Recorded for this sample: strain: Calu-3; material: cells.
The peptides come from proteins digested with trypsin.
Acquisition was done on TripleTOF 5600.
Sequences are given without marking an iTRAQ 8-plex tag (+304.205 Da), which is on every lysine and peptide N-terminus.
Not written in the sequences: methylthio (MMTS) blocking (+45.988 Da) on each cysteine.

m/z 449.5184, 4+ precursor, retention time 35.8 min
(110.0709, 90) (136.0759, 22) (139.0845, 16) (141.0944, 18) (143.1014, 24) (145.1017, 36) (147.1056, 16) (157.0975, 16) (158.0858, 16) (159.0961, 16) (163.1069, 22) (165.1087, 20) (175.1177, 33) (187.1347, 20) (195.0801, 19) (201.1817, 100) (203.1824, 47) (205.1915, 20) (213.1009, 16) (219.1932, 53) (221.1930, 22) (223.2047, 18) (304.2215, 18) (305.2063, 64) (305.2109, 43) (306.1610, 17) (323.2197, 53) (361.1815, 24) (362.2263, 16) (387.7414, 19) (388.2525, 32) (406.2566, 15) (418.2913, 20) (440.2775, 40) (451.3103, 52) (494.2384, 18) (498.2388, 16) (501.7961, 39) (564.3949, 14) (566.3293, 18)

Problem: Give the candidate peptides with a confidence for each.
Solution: LRAELDEVNK
Reliability: firm, 99%

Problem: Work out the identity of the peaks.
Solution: whole tag = 305.2109, b3^2 = 323.2197, b4^2 = 387.7414, b1 = 418.2913, y1 = 451.3103, b6^2 = 501.7961, b7^2 = 566.3293

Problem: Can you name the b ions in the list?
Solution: b1, b3, b4, b6 and b7.

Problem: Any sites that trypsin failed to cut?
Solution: The missed-cleavage count is 1, with no cut after R2.